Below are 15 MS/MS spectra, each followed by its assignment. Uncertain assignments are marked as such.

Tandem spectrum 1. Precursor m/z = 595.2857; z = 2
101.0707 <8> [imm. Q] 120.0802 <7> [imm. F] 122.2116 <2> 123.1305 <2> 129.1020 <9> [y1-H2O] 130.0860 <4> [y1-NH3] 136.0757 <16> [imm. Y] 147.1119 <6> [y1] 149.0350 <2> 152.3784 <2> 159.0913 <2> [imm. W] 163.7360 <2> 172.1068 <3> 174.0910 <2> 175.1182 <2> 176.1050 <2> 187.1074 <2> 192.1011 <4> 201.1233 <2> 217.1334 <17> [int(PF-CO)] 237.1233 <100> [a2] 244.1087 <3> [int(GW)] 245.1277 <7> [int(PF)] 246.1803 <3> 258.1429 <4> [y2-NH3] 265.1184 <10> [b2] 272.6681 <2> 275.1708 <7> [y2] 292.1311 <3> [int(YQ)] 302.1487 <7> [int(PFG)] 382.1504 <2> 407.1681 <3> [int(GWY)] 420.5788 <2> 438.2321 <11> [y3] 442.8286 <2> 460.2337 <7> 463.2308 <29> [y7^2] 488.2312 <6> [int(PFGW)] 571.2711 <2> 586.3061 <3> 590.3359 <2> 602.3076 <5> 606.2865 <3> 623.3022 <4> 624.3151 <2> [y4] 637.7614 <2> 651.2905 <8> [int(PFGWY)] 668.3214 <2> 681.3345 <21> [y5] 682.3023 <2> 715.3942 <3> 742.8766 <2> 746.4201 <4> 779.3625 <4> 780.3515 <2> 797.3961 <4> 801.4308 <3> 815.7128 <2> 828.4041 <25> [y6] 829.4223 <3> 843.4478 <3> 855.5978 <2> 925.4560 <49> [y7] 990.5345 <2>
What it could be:
1. TYPFGWYQK 99%
Modified residues: none | Chemical formula: C60H76N12O14 | Protein match: Thyroglobulin (TG, P01266) | Organism: Homo sapiens

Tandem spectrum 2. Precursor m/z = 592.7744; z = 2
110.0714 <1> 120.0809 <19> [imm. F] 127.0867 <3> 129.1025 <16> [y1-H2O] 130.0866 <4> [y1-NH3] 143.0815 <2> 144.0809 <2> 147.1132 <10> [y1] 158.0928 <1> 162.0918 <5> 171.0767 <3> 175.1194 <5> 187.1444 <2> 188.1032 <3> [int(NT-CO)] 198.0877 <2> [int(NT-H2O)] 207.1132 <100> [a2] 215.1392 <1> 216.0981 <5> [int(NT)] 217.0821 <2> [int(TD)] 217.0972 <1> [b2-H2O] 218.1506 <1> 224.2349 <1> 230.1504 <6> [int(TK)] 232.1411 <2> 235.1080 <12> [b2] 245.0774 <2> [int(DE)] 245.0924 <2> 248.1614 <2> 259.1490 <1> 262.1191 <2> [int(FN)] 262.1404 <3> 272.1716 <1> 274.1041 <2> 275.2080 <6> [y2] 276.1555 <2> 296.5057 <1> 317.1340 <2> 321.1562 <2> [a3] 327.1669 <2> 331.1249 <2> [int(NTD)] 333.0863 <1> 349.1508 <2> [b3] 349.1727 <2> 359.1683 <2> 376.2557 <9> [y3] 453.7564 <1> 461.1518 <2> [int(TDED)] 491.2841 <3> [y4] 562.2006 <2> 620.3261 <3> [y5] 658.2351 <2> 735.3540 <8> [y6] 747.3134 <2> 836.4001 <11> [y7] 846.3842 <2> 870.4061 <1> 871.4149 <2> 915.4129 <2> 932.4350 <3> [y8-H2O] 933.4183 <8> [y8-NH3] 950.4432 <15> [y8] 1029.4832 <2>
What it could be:
1. SFNTDEDTKK 99%
Modified residues: none | Chemical formula: C49H77N13O21 | Protein match: UTP--glucose-1-phosphate uridylyltransferase (UGP2, Q16851) | Organism: Homo sapiens

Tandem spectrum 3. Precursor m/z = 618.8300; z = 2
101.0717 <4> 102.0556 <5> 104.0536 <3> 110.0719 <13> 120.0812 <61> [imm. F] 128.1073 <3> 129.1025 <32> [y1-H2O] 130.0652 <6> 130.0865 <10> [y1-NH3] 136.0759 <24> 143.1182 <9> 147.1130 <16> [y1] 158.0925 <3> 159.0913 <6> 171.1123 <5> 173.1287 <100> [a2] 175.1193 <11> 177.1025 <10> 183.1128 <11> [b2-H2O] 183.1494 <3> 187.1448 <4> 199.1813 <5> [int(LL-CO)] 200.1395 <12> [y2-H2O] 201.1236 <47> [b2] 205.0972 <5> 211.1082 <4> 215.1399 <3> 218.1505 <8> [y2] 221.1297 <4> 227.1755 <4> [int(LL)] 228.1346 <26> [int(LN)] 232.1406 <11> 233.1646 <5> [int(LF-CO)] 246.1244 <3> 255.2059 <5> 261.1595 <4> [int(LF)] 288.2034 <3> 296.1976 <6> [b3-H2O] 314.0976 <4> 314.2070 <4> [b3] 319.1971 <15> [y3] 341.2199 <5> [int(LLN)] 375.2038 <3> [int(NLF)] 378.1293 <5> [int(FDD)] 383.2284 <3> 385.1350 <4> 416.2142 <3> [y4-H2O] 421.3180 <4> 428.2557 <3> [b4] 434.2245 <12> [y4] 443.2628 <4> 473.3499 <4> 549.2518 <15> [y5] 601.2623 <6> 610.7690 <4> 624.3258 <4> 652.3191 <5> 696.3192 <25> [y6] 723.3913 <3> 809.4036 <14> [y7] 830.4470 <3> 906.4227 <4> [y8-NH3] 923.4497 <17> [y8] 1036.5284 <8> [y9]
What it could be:
1. SLLNLFDDTAK 99%
Modified residues: none | Chemical formula: C55H89N13O19 | Protein match: Nipped-B-like protein (NIPBL, Q6KC79) | Organism: Homo sapiens

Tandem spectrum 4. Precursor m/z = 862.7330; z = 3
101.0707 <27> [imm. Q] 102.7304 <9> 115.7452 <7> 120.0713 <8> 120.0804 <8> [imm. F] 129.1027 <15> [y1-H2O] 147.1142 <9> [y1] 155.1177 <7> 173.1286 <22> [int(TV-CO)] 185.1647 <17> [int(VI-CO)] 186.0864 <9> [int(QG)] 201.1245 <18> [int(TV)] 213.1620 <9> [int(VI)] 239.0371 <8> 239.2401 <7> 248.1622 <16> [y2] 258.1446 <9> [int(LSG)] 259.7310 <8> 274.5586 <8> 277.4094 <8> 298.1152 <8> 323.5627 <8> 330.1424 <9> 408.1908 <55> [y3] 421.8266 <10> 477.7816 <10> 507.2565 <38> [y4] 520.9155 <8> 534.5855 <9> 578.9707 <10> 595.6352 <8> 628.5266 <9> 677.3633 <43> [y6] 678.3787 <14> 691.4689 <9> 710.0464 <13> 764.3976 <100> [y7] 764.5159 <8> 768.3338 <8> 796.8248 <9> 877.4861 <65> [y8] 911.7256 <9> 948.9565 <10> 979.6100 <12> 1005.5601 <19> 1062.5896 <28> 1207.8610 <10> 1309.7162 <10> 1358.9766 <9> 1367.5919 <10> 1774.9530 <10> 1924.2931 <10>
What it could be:
1. GPC(+57.02)FTVISN(+0.98)QMC(+57.02)QGQLSGIVC(+57.02)TK 35%
2. GPC(+57.02)FTVISNQ(+0.98)MC(+57.02)QGQLSGIVC(+57.02)TK 20%
3. GPC(+57.02)FTVISNQMC(+57.02)Q(+0.98)GQLSGIVC(+57.02)TK 20%
4. GPC(+57.02)FTVISNQMC(+57.02)QGQ(+0.98)LSGIVC(+57.02)TK 10%
Protein match: Fibrillin-1 (FBN1, P35555) | Organism: Homo sapiens

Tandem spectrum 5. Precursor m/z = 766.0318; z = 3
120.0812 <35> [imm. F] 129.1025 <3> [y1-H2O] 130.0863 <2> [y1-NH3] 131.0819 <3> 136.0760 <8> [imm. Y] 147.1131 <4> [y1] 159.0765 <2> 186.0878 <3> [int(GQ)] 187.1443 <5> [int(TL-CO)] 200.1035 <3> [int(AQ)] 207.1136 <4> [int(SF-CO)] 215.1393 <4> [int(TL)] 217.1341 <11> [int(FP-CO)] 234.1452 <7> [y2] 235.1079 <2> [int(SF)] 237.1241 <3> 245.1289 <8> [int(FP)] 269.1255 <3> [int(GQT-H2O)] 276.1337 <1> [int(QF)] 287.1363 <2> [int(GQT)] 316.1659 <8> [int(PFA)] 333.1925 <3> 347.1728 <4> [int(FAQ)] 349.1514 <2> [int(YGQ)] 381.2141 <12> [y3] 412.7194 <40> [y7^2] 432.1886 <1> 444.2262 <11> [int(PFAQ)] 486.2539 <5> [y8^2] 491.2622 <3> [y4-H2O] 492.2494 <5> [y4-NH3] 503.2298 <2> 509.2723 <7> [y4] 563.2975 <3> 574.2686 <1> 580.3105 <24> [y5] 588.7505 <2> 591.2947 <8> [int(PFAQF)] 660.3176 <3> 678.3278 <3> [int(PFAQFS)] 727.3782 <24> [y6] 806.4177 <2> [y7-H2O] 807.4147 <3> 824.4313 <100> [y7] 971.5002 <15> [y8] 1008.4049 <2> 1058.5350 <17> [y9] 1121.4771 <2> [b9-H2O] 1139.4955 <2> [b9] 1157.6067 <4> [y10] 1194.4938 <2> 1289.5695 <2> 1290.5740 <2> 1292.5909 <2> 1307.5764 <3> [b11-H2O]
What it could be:
1. (+42.01)-C(+57.02)TYGQTLLC(+57.02)VSFPFAQFSK 99%
Modified residues: acetylation on the N-terminus, carbamidomethylation on C1 and carbamidomethylation on C9 | Chemical formula: C105H154N24O30S2 | Protein match: Deoxyribonuclease-2-alpha (DNASE2, O00115) | Organism: Homo sapiens

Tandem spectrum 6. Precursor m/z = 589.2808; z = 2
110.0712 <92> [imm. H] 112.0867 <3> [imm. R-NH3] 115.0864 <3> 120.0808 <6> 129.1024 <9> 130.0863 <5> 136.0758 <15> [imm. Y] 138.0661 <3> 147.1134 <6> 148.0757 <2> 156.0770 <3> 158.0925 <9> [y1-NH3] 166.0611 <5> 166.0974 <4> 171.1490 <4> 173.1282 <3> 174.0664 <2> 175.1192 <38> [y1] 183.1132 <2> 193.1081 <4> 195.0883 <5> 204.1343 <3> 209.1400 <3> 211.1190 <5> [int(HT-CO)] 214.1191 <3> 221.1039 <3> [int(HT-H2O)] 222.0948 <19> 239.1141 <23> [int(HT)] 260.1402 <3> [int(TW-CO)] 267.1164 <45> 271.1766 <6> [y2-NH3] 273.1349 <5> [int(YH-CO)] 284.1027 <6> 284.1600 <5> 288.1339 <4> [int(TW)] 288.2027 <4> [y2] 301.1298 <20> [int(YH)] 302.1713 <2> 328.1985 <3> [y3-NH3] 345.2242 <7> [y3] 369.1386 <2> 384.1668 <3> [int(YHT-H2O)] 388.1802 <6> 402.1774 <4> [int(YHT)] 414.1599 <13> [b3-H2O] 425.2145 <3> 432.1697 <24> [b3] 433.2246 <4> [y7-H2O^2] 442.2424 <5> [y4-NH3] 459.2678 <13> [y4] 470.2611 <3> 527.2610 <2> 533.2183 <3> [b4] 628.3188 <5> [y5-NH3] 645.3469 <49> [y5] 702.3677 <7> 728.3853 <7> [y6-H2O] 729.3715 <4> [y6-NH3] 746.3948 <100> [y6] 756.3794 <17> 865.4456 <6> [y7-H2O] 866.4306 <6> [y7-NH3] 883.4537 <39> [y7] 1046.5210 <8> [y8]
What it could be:
1. MYHTWNGIR 99%
Modified residues: none | Chemical formula: C53H76N16O13S | Protein match: Succinate dehydrogenase cytochrome b560 subunit, mitochondrial (SDHC, Q99643) | Organism: Homo sapiens

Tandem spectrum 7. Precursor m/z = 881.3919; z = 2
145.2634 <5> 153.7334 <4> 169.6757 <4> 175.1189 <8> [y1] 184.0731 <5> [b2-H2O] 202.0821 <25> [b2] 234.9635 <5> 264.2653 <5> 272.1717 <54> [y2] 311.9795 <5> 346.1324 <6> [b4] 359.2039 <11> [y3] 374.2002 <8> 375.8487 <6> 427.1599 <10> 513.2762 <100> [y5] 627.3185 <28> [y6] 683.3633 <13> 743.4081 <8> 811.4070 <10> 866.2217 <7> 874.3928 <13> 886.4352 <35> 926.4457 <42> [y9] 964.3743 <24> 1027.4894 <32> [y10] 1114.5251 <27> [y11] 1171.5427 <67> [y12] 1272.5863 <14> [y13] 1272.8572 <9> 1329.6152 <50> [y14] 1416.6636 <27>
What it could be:
1. NSGSSGTGSTGNQNPGSPR 99%
Modified residues: none | Chemical formula: C66H108N26O31 | Protein match: Fibrinogen alpha chain (FGA, P02671) | Organism: Homo sapiens

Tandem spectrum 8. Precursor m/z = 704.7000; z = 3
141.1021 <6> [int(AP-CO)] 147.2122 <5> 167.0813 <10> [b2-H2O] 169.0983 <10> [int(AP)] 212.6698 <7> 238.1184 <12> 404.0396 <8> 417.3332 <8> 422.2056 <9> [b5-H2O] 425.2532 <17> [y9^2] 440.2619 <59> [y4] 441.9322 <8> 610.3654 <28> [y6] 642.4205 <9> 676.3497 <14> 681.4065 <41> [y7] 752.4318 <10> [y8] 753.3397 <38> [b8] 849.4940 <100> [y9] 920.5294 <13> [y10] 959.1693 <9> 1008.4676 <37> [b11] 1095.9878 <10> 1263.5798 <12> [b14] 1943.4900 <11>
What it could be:
1. PSGPTPSEPSAPSAPAAAVPAPR 90%
Modified residues: none | Chemical formula: C92H146N26O31 | Protein match: Heparan sulfate glucosamine 3-O-sulfotransferase 2 (HS3ST2, Q9Y278) | Organism: Homo sapiens

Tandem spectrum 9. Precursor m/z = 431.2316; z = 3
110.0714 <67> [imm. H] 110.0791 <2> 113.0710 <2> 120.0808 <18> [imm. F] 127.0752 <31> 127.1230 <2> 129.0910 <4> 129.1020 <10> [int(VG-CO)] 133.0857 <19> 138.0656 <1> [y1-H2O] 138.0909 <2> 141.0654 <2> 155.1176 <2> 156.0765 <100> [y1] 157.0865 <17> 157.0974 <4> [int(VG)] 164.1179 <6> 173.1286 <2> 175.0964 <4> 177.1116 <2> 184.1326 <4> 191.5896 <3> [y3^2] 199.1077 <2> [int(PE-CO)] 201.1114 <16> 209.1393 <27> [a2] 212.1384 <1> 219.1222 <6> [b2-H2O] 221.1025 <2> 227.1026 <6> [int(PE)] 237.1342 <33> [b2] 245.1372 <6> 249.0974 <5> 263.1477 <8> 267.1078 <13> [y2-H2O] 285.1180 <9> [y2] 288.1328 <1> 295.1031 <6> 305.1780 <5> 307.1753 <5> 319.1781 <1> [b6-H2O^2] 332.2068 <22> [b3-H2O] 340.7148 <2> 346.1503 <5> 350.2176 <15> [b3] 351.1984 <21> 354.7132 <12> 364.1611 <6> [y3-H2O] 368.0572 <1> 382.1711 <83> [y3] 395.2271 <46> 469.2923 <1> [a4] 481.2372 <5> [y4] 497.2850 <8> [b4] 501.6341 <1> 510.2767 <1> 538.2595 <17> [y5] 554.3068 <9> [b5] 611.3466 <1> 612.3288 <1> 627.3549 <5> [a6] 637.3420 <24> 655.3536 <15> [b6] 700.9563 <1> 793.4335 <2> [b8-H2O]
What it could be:
1. HVLFGTVGVPEH 99%
Modified residues: none | Chemical formula: C60H90N16O16 | Protein match: Thy-1 membrane glycoprotein (THY1, P04216) | Organism: Homo sapiens

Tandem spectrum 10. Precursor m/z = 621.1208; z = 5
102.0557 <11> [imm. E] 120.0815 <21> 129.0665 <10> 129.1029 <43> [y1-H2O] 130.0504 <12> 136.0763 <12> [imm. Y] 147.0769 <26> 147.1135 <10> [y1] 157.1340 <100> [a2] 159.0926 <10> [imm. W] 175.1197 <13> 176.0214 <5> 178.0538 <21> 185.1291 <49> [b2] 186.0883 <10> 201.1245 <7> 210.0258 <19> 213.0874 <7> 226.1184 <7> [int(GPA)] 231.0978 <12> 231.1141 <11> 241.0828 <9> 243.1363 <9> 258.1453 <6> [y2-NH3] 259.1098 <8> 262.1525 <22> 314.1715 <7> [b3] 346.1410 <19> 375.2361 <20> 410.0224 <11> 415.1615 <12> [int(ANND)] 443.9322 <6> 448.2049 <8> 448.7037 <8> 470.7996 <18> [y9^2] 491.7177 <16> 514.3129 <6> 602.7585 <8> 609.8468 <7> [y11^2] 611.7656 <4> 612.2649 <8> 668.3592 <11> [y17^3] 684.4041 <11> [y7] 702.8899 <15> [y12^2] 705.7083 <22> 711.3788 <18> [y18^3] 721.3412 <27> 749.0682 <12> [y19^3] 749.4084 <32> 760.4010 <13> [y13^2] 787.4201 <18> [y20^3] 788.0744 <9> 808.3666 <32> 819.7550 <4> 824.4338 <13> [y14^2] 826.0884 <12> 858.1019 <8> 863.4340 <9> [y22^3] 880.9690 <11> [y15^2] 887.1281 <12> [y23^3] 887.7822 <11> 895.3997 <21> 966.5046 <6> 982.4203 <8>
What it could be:
1. ALEEANNDLENKIQDWYDKKGPAAIQK 99%
Modified residues: none | Chemical formula: C136H213N37O46 | Protein match: Keratin, type I cytoskeletal 9 (KRT9, P35527) | Organism: Homo sapiens

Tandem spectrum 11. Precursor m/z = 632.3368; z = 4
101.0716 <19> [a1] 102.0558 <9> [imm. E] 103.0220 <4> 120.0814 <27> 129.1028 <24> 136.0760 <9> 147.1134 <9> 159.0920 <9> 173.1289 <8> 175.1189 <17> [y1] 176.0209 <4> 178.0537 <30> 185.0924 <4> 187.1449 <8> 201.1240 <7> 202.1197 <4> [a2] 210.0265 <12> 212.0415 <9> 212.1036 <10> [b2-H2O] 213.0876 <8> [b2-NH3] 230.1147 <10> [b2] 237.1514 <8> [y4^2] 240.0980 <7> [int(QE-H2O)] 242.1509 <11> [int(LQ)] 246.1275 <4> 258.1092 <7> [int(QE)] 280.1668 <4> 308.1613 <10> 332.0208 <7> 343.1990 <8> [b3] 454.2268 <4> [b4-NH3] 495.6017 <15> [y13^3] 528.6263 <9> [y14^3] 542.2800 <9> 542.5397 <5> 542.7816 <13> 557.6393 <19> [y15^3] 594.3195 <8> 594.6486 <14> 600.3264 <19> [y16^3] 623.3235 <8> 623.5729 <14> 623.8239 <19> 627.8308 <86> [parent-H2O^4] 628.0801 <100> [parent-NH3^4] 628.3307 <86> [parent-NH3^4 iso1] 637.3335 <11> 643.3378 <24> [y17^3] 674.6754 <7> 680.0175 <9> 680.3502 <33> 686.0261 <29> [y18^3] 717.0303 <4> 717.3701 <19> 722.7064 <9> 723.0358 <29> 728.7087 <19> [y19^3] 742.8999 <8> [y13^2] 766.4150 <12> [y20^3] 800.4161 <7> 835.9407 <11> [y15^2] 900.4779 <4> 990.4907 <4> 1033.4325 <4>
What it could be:
1. QTLQQEQSVLDQLRGEAEAARR 90%
Modified residues: none | Chemical formula: C103H176N36O38 | Protein match: Plectin (PLEC, Q15149) | Organism: Homo sapiens

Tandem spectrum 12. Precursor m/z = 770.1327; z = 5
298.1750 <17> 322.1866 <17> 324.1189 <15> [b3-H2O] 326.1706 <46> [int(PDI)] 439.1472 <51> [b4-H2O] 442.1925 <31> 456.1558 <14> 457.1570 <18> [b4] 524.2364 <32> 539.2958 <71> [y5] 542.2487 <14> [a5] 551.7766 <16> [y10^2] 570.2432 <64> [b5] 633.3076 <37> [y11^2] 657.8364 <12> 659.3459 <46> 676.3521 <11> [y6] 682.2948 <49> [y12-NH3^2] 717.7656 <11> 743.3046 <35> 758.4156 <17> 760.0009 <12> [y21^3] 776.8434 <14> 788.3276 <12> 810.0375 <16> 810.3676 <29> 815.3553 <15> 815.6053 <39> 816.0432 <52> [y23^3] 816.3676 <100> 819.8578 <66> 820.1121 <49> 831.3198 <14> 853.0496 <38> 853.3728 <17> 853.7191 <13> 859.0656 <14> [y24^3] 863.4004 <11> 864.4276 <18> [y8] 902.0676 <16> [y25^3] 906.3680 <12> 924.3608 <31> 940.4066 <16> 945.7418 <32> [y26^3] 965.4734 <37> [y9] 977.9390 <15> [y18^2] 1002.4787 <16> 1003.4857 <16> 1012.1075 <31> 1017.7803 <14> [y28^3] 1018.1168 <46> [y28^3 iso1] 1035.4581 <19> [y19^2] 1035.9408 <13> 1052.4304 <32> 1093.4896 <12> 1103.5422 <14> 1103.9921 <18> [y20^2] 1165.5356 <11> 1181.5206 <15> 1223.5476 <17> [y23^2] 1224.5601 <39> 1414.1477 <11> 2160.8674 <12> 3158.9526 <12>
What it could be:
1. EDPDIPESQ(+0.98)MEEPAAHDTEATATDYHTTSHPGTHK 80%
2. EDPDIPESQMEEPAAHDTEATATDYHTTSHPGTHK isolated at M+1 15%
Protein match: Band 3 anion transport protein (SLC4A1, P02730) | Organism: Homo sapiens

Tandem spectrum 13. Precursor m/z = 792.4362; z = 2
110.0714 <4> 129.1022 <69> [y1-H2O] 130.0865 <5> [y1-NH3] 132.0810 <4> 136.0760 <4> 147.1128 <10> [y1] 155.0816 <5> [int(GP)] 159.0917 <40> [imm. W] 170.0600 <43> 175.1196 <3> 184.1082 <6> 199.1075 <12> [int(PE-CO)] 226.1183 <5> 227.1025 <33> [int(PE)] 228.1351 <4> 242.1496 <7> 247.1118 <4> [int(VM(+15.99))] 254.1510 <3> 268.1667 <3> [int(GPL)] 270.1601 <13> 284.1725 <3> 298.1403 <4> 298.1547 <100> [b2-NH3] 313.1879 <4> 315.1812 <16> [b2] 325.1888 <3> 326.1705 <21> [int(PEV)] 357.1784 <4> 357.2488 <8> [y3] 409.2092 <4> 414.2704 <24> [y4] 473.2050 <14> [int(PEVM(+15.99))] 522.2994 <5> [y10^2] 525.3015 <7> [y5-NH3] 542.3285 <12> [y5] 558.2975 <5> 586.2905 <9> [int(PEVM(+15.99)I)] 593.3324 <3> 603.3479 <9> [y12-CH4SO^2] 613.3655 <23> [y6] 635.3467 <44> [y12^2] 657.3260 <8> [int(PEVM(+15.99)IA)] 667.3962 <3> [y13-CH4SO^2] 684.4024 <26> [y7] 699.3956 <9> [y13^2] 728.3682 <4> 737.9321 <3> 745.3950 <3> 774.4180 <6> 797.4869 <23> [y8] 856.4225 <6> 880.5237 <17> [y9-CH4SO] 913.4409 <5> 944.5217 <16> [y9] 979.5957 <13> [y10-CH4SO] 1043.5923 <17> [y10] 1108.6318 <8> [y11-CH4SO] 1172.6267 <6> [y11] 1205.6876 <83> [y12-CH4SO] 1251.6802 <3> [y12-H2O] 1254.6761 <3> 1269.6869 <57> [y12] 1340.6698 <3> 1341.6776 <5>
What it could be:
1. WKPEVM(+15.99)IAAQGPLK 99%
Modified residues: oxidation on M6 | Chemical formula: C73H118N18O19S | Protein match: Receptor-type tyrosine-protein phosphatase C (PTPRC, P08575) | Organism: Homo sapiens

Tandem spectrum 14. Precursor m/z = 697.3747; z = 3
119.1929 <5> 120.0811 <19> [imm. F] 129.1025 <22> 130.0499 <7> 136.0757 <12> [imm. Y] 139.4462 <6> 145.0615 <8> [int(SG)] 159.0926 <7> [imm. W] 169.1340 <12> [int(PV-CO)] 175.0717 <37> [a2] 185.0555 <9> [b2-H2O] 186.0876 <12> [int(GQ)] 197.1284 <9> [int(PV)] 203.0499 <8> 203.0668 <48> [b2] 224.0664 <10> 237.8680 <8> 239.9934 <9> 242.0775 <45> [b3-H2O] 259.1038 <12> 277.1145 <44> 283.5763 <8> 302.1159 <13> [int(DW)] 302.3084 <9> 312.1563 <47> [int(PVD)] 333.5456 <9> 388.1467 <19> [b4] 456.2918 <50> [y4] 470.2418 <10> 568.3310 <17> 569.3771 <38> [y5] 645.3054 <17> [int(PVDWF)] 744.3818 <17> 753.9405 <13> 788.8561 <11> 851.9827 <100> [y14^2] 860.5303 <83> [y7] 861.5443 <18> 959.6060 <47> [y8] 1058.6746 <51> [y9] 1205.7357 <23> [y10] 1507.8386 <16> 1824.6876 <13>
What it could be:
1. DSGQPVDWFVVYKLPALR 99%
Modified residues: none | Chemical formula: C99H148N24O26 | Protein match: Deoxyribonuclease-2-alpha (DNASE2, O00115) | Organism: Homo sapiens

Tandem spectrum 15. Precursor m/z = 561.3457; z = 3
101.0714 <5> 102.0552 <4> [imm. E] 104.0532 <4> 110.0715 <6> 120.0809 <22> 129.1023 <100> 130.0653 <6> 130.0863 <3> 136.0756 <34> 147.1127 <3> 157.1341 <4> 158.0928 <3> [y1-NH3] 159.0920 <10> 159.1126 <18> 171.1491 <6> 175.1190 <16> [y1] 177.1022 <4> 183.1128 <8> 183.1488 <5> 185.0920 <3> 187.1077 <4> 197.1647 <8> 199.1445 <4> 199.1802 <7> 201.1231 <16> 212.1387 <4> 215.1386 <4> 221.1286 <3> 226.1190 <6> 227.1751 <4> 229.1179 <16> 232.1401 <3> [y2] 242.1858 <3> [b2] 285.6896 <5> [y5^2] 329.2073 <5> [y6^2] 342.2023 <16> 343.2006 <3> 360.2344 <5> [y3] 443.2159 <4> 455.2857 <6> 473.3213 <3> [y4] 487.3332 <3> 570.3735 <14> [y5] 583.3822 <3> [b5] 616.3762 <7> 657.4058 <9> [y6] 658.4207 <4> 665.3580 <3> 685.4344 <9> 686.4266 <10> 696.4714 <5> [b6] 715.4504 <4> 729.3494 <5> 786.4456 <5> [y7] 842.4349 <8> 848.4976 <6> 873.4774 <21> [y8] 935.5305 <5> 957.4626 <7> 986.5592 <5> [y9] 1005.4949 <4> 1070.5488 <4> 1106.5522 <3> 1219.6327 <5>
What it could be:
1. KIILDLISESPIKGR 99%
Modified residues: none | Chemical formula: C76H136N20O22 | Protein match: Heterogeneous nuclear ribonucleoprotein K (HNRNPK, P61978) | Organism: Homo sapiens

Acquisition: The sample comes from Homo sapiens. Fragmentation = HCD.